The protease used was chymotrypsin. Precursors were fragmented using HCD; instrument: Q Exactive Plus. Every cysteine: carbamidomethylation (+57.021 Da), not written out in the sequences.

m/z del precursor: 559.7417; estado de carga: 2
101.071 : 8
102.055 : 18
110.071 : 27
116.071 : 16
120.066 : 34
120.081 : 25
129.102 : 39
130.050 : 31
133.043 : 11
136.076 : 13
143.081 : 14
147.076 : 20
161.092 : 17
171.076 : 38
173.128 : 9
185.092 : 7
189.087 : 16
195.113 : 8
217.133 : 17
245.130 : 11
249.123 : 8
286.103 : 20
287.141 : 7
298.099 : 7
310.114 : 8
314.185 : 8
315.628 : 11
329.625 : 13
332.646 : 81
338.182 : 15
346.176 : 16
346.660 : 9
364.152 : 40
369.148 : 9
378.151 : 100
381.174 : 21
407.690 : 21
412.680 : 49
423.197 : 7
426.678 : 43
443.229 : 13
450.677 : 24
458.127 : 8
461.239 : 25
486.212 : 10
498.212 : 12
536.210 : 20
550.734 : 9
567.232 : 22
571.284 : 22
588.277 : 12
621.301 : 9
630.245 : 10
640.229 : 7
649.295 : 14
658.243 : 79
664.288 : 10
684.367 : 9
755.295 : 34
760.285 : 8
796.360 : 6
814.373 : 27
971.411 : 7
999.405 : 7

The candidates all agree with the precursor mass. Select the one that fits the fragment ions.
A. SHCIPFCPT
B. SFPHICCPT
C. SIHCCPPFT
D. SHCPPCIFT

(C)
Looking at matched b and y ions, we get 3 for A, 2 for B, 9 for C and 3 for D.

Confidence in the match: firm
Fragment ions:
120.07  y1
461.24  y4
338.18  b3
498.21  b4
658.24  b5
329.63  b5^2+
755.30  b6
378.15  b6^2+
426.68  b7^2+
102.06  y1-H2O
249.12  y2-H2O
346.18  y3-H2O
443.23  y4-H2O
450.68  y7-H2O^2+
640.23  b5-H2O
369.15  b6-H2O^2+
173.13  a2
630.25  a5
550.73  precursor-H2O^2+
195.11  internal PP
217.13  internal PF-CO
245.13  internal PF
298.10  internal HC
458.13  internal HCC
110.07  immonium H
120.08  immonium F
133.04  immonium C(cam)